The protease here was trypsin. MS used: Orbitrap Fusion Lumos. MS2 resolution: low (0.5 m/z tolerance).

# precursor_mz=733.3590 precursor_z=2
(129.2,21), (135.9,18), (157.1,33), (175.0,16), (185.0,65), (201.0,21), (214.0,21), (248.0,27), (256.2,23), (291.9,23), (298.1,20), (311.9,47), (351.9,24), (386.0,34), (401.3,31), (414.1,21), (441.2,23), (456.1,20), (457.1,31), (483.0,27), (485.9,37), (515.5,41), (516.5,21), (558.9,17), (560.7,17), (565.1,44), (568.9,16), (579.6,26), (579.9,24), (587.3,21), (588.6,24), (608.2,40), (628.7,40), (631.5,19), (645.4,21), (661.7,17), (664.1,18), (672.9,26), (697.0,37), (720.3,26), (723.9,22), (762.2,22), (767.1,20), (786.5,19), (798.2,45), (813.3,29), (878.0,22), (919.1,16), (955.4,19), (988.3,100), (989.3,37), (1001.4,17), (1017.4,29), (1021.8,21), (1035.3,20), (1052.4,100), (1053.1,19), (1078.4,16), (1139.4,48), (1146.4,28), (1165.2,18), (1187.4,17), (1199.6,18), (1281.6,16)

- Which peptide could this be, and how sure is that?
  ALAASPEFAGM[+15.9949]SAAR
Estimated probability: 0.99

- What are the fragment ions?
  {"157.1": "a2", "175.0": "y1", "185.0": "b2", "256.2": "b3", "414.1": "b5", "608.2": "y6", "955.4": "y9", "1035.3": "y10-NH3", "1052.4": "y10", "1139.4": "y11", "1281.6": "y13"}

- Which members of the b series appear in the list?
  b2, b3 and b5.

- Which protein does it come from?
  oligopeptidase A (dcp, Q0KBW6), residues 118 to 132.